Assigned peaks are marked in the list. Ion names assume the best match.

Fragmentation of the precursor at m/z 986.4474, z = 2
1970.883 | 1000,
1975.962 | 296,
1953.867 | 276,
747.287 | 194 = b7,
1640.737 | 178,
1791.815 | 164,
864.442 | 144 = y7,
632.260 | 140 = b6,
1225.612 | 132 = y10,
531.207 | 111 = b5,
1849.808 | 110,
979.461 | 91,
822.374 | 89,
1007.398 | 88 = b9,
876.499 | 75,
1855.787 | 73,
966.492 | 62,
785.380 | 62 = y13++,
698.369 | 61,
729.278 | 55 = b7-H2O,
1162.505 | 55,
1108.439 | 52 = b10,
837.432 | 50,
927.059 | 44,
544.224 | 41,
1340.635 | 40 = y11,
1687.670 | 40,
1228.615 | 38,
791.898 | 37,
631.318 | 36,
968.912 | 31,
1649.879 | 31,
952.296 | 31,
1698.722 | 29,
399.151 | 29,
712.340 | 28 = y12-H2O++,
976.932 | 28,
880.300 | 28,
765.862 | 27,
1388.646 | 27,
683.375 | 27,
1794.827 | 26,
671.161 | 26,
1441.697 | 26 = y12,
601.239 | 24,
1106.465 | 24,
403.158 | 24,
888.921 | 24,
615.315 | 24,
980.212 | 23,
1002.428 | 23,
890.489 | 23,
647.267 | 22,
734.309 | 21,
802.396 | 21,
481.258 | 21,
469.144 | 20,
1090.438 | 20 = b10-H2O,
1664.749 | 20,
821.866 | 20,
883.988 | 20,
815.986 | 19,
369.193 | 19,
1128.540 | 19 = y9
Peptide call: DSEAQTDPYTPDYTIQK
Estimated probability: 90%
Could also be: nothing close
Precursor mass error: +2.9 ppm | Intensity explained: 24% | Precursor neutral mass: 1970.880 Da

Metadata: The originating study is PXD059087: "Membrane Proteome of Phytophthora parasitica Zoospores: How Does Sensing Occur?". Biological source: Phytophthora nicotianae. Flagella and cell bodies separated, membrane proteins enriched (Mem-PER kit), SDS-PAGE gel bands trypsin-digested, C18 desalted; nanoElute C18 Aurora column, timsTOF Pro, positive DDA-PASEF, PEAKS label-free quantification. Recorded for this sample: material: zoospore flagella membrane fraction; time: zoospore stage; medium: V8 liquid medium, then 2% water agar for 7 days, zoospores released in water; extract: membrane-enriched (Mem-PER), SDS-PAGE gel band in-gel tryptic digest. Cleaved with trypsin. Source instrument: timsTOF Pro.